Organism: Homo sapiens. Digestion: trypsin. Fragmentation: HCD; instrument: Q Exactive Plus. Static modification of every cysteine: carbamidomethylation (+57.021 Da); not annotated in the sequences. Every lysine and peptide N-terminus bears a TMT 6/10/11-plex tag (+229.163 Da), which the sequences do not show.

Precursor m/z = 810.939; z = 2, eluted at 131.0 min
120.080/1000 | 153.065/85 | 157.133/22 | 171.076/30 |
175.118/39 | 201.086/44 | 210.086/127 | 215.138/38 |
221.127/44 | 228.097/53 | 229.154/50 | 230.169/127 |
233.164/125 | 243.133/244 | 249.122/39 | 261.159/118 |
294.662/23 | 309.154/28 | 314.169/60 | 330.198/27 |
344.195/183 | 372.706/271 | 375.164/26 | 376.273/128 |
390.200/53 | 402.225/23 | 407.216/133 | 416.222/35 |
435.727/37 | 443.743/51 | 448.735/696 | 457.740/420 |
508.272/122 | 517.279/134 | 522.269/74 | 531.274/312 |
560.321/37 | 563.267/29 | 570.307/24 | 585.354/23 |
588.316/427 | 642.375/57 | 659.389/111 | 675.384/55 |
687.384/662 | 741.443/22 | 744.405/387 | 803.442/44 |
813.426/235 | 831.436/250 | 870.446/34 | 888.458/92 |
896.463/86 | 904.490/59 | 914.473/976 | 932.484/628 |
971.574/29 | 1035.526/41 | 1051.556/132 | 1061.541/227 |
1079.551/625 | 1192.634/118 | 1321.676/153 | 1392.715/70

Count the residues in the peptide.
It contains 14 residues.

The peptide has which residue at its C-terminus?
Proline, written P.

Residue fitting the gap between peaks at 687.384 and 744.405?
The distance between the peaks is 57.021, which fits the residue mass of glycine (G), 57.021.

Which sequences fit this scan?
#1 GTEAVGSTFLEAIP | 99%

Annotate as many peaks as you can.
120.08 F immonium; 914.47 b8-H2O; 687.38 b5; 932.48 b8; 1079.55 b9; 588.32 b4; 744.41 b6; 831.44 b7; 243.13 int(LE); 813.43 b7-H2O; 1061.54 b9-H2O; 1321.68 b11; 517.28 b3; 1051.56 a9; 230.17 tag ion; 233.16 int(FL-CO); 1192.63 b10; 261.16 int(FL); 659.39 a5; 1392.72 b12; 314.17 int(LEA); 904.49 a8; 390.20 int(FLE); 229.15 y2; 201.09 int(EA); 803.44 a7; 221.13 int(TF-CO); 249.12 int(TF); 215.14 int(LE-CO); 560.32 a4; 570.31 b4-H2O